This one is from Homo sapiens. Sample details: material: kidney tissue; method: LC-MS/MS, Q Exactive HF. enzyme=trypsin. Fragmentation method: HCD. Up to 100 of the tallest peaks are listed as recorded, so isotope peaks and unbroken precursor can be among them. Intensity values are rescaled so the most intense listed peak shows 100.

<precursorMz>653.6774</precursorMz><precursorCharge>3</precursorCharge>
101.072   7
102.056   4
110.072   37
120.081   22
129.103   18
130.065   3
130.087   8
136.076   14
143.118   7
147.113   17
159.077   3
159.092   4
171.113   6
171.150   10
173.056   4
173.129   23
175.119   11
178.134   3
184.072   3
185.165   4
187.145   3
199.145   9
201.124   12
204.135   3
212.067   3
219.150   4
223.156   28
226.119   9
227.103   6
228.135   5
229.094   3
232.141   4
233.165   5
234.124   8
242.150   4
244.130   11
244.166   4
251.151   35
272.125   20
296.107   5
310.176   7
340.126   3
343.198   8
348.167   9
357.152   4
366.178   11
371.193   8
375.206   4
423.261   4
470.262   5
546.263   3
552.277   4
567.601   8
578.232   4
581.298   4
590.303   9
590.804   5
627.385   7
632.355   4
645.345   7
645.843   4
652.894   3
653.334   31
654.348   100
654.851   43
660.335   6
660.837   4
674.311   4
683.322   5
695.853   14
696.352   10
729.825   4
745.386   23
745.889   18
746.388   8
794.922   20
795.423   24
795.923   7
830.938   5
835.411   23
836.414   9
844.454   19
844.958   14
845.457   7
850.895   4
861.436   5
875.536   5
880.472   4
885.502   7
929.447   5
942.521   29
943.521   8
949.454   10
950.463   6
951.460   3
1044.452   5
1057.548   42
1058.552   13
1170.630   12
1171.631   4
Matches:
1. N(deam)GVVVVATSNRPPEDLYK (99%)
PTMs: deamidation on N1 | Molecular formula: C86H139N23O29 | Mass error: -0.3 ppm | Bonds covered: 10 of 17 | Order not fixed by the main ion series: N1-G2, T8-R11, P12-D15
Matched peaks:
795.423	y14++ M+1
745.386	y13++
794.922	y14++
272.125	b3
844.454	y15++
745.889	y13++ M+1
129.103	y1-H2O
147.113	y1
844.958	y15++ M+1
136.076	immonium Y
695.853	y12++
244.130	a3
696.352	y12++ M+1
343.198	a4
130.087	y1-NH3
371.193	b4
746.388	y13++ M+2
795.923	y14++ M+2
845.457	y15++ M+2
310.176	y2
660.335	y11++
470.262	b5
861.436	y7
173.056	b2
102.056	immonium E
423.261	y3
660.837	y11++ M+1